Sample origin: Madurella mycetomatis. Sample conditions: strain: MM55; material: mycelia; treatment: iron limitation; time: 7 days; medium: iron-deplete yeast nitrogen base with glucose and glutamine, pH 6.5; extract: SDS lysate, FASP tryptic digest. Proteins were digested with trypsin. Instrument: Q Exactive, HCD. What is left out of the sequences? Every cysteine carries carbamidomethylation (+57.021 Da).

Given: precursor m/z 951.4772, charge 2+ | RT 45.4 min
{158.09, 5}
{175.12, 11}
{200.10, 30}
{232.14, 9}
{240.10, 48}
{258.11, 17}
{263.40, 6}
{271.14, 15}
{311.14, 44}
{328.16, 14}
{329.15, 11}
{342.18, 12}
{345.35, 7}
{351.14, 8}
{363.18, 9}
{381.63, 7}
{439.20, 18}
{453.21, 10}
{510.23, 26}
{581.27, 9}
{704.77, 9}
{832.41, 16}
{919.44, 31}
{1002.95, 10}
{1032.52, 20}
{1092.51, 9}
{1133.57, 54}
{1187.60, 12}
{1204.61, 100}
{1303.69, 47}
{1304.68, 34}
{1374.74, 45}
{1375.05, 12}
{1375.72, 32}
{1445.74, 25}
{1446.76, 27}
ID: EQAQAAVATLSNQNLMGR (almost certain)
Modified residues: none | Elemental formula: C77H132N26O28S | Monoisotopic mass: 1900.9425 Da | Error: -1.4 ppm | Cleavages seen: 12 of 17 | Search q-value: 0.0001 | Protein: Single-strand telomeric DNA-binding protein GBP2 (MMYC01_204957, A0A175W484) | Location: 98-115 | Species: Madurella mycetomatis | Observed mass: 1900.940 Da
Interpreted peaks: {"y_1-NH3": 158.09, "y_1": 175.12, "int QA": 200.10, "y_2": 232.14, "b_2-H2O": 240.10, "b_2": 258.11, "int AQA": 271.14, "b_3-H2O": 311.14, "int QAQ": 328.16, "b_3": 329.15, "int AQAA": 342.18, "y_3": 363.18, "b_4-H2O": 439.20, "b_5-H2O": 510.23, "b_6-H2O": 581.27, "y_7": 832.41, "y_8": 919.44, "y_9": 1032.52, "y_10": 1133.57, "y_11": 1204.61, "y_12": 1303.69, "y_14": 1445.74}